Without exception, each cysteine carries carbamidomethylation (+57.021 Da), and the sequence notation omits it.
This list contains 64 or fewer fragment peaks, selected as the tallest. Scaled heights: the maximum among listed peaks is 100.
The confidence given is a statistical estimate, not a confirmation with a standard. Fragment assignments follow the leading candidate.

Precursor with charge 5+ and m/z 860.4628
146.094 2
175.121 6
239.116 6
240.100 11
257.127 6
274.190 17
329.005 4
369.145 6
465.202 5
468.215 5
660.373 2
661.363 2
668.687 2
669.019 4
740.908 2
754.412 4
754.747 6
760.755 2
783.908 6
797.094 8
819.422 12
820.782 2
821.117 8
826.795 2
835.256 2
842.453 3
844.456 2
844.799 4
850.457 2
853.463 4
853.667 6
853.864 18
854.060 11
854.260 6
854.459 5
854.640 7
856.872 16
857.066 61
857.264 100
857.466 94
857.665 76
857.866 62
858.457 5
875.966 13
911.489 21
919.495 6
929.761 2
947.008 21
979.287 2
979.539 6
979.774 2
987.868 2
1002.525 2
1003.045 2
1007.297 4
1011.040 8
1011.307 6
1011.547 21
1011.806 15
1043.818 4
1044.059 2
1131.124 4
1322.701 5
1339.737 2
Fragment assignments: 857.264 is precursor-NH3^5 M+1 | 857.466 is precursor-NH3^5 M+2 | 857.665 is precursor-NH3^5 M+3 | 857.066 is precursor-NH3^5 | 911.489 is y17^2 | 947.008 is y18^2 | 274.190 is y2 | 856.872 is precursor-H2O^5 | 875.966 is y16^2 | 819.422 is y15^2 | 240.100 is b2-NH3 | 1011.040 is y19^2 | 175.121 is y1 | 369.145 is b3-NH3 | 257.127 is b2 | 919.495 is y9 | 239.116 is b2-H2O | 783.908 is y14^2 | 468.215 is b4-NH3 | 1322.701 is b11-NH3 | 1131.124 is b19-NH3^2 | 844.456 is y8-H2O | 660.373 is y6 | 661.363 is b11-H2O^2 | 1339.737 is b11 | 1002.525 is y19-NH3^2
Sequence: QQEVVLWRKGDIVRKSMSHQAAIASQRFEGTTSLGEVR [fairly high]
Monoisotopic mass: 4297.2502 Da
Precursor mass error: +6.4 ppm
Source protein: Vacuolar protein sorting-associated protein 26B (VPS26B, Q4G0F5)
Taxon: Homo sapiens

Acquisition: In terms of species, the sample is from Homo sapiens. Peptides were produced with trypsin as the protease. These are HCD spectra.